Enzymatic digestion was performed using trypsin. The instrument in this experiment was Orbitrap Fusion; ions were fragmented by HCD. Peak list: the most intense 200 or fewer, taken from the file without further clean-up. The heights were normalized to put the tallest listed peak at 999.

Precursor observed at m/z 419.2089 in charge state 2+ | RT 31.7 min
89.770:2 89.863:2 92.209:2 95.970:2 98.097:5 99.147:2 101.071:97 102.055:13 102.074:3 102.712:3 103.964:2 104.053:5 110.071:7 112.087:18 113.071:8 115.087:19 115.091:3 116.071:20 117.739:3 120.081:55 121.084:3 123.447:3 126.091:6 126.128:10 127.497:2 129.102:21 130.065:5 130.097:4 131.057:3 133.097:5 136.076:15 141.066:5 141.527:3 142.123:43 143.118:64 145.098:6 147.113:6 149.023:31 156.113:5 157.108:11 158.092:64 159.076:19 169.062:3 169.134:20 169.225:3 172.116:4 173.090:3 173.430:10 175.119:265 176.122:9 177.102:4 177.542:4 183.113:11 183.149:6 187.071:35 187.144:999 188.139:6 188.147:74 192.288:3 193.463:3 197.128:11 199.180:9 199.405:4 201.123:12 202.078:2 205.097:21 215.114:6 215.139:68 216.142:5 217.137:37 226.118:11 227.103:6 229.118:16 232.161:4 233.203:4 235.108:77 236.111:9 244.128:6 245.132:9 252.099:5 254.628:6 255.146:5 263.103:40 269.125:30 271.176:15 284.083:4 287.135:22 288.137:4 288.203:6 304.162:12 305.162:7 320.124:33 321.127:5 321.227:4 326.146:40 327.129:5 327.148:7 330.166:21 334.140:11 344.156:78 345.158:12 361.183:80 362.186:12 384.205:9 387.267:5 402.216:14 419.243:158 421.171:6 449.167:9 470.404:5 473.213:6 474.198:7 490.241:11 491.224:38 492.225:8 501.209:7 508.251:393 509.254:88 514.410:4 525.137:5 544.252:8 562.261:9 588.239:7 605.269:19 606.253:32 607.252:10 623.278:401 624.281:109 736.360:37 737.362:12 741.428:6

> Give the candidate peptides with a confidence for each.
1) TLDFGER [very strong]

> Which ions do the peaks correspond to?
a2: 187.144
y5: 623.278
y4: 508.251
y1: 175.119
y5 iso1: 624.281
y4 iso1: 509.254
y3: 361.183
y3-NH3: 344.156
internal DF-CO: 235.108
a2 iso1: 188.147
b2: 215.139
y1-NH3: 158.092
F immonium: 120.081
internal DF: 263.103
y4-NH3: 491.224
y6: 736.360
internal GE: 187.071
internal DFG: 320.124
y5-NH3: 606.253
y2-NH3: 287.135
b3: 330.166
internal FG: 205.097
y5-H2O: 605.269
internal GE-CO: 159.076
R-NH3 immonium: 112.087
internal LD: 229.118
E immonium: 102.055
y6 iso1: 737.362
y3 iso1: 362.186
y3-NH3 iso1: 345.158
internal LD-CO: 201.123
y2: 304.162
b2-H2O: 197.128
y1-H2O: 157.108
y4-H2O: 490.241
internal FGE: 334.140
y5-NH3 iso1: 607.252
y1 iso1: 176.122
internal DF-CO iso1: 236.111
internal DFGE: 449.167
y4-NH3 iso1: 492.225
y4++: 254.628
internal DFG iso1: 321.127
b2 iso1: 216.142
y2-NH3 iso1: 288.137
internal FG-CO: 177.102
internal GE-H2O: 169.062
F immonium iso1: 121.084